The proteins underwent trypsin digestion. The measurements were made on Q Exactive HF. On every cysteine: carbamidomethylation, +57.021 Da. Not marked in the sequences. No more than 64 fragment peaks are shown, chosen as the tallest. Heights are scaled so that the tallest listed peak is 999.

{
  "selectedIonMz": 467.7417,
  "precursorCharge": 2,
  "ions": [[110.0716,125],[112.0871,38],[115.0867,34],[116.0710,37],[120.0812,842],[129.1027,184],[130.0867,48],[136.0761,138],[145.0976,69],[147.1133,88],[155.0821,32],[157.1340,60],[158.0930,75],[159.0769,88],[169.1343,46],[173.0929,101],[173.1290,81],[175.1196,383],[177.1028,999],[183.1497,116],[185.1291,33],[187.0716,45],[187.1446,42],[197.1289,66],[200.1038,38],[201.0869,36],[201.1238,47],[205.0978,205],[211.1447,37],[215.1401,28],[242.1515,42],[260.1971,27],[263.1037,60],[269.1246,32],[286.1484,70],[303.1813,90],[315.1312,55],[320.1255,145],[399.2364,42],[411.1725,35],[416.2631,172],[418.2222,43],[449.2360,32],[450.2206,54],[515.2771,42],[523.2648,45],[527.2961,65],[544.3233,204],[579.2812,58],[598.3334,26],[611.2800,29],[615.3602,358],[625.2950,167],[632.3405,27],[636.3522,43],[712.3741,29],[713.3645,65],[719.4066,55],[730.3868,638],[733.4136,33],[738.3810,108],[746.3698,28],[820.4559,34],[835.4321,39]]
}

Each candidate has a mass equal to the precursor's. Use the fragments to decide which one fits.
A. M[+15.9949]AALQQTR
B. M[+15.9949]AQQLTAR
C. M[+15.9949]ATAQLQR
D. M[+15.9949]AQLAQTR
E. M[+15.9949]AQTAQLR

Option: C; peptide: M[+15.9949]ATAQLQR. Matches (b and y ions) = 1 for A, 1 for B, 6 for C, 1 for D and 2 for E.

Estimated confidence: very high, 99%
Interpreted peaks: imm. R-NH3 112.0871, b2-CH4SO 155.0821, y1-NH3 158.0930, y1 175.1196, y2-NH3 286.1484, y2 303.1813, b3 320.1255, y3-NH3 399.2364, y3 416.2631, y4-NH3 527.2961, y4 544.3233, y5-NH3 598.3334, y5 615.3602